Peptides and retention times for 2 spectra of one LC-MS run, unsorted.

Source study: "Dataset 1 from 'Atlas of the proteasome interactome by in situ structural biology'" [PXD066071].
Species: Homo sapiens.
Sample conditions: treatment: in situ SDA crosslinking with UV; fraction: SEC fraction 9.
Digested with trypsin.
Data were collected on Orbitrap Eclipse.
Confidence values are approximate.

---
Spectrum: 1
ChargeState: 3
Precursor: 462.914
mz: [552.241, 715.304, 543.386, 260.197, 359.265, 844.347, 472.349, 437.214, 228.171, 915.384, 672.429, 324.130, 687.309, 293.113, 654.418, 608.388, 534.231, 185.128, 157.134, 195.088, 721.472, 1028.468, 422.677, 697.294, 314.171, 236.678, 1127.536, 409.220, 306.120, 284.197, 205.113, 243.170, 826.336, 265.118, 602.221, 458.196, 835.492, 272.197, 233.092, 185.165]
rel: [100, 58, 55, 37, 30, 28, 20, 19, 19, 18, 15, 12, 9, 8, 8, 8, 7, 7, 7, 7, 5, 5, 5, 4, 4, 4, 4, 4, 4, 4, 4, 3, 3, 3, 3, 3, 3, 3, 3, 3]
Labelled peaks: y2 at 260.197; y3 at 359.265; y4 at 472.349; y4^2 at 236.678; y5 at 543.386; y5^2 at 272.197; y6 at 672.429; y7 at 835.492; b2 at 195.088; b3 at 324.130; b4 at 437.214; b5 at 552.241; b6 at 715.304; b7 at 844.347; b7^2 at 422.677; b8 at 915.384; b8^2 at 458.196; b9 at 1028.468; b10 at 1127.536; y2-NH3 at 243.170; y6-H2O at 654.418; b3-H2O at 306.120; b5-H2O at 534.231; b6-H2O at 697.294; b7-H2O at 826.336; a4 at 409.220; a6 at 687.309; int(AI-CO) at 157.134; int(AI) at 185.128; int(VK) at 228.171; int(YE-CO) at 265.118; int(AIV) at 284.197; int(YE) at 293.113; int(EAI) at 314.171
Candidate: HGEIDYEAIVKL (confident)
Retention time: 58.1 min

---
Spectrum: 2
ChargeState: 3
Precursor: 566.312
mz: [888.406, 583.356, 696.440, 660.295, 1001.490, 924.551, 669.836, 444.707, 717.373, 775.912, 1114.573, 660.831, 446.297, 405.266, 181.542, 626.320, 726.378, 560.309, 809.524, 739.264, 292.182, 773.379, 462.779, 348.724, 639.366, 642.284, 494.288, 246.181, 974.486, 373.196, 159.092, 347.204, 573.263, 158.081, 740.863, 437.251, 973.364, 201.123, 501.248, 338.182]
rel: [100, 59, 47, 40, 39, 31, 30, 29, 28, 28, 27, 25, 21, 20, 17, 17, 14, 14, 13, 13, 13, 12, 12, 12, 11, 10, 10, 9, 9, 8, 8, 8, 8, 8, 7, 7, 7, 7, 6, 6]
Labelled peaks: y2 at 246.181; y4 at 446.297; y5 at 583.356; y5^2 at 292.182; y6 at 696.440; y6^2 at 348.724; y7 at 809.524; y7^2 at 405.266; y8 at 924.551; y8^2 at 462.779; y13^3 at 494.288; b5 at 573.263; b6 at 660.295; b7 at 773.379; b8 at 888.406; b8^2 at 444.707; b9 at 1001.490; b9^2 at 501.248; b10 at 1114.573; b11^2 at 626.320; b12^2 at 669.836; b13^2 at 726.378; b14^2 at 775.912; b6-H2O at 642.284; b12-H2O^2 at 660.831; b13-H2O^2 at 717.373; prec-H2O^3 at 560.309; int(SI) at 201.123; int(LHS) at 338.182; int(HSIV) at 437.251
Candidate: TDREASIDILHSIVK (confident)
Retention time: 49.1 min